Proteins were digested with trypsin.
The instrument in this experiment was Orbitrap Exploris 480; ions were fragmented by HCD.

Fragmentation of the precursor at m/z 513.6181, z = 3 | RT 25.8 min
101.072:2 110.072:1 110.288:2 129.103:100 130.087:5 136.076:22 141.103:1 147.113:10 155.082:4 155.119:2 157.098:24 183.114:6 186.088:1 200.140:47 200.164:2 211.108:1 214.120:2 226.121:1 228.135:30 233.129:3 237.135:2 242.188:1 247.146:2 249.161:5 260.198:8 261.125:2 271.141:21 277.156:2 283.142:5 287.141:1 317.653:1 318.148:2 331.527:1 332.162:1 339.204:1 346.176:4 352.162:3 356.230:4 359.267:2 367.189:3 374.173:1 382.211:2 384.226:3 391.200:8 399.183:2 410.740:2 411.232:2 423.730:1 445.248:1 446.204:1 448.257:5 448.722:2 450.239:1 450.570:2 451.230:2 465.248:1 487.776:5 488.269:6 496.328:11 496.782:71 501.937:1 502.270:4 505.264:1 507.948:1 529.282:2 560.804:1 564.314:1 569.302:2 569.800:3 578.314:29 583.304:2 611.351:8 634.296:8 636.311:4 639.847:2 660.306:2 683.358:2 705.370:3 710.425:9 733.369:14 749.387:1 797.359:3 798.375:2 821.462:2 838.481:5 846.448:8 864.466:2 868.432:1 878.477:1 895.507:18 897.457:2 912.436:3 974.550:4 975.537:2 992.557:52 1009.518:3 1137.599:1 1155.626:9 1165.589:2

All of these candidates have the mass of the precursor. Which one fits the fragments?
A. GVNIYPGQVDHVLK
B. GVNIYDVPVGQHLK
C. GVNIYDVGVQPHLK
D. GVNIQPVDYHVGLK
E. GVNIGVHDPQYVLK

GVNIYPGQVDHVLK, labeled A. Matched b and y ions stand at 16 for A, 9 for B, 9 for C, 7 for D and 8 for E.

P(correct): 99%
Marked peaks: 101.072 -> Imm-Q, 110.072 -> Imm-H, 129.103 -> a2, 130.087 -> y1-NH3, 136.076 -> Imm-Y, 147.113 -> y1, 155.082 -> internal PG, 157.098 -> b2, 186.088 -> internal GQ, 200.140 -> internal NI-CO, 214.120 -> internal VN, 228.135 -> internal NI, 233.129 -> internal YP-CO, 237.135 -> internal HV, 242.188 -> y2-H2O, 249.161 -> internal IY-CO, 260.198 -> y2, 261.125 -> internal YP, 271.141 -> b3, 277.156 -> internal IY, 283.142 -> internal PGQ, 318.148 -> internal YPG, 352.162 -> internal VDH, 356.230 -> a4, 359.267 -> y3, 382.211 -> internal PGQV, 384.226 -> b4, 391.200 -> internal NIY, 410.740 -> y7-H2O++, 411.232 -> y7-NH3++, 446.204 -> internal YPGQ, 448.257 -> y8++, 451.230 -> internal VDHV, 465.248 -> internal DHVL, 487.776 -> y9-H2O++, 488.269 -> y9-NH3++, 496.328 -> y4, 496.782 -> y9++, 507.948 -> prec-NH3+++, 529.282 -> b5-H2O, 569.800 -> y10-NH3++, 578.314 -> y10++, 611.351 -> y5, 634.296 -> internal PGQVDH, 683.358 -> b7-H2O, 710.425 -> y6, 821.462 -> y7-NH3, 838.481 -> y7, 878.477 -> y8-NH3, 895.507 -> y8, 974.550 -> y9-H2O, 975.537 -> y9-NH3, 992.557 -> y9, 1155.626 -> y10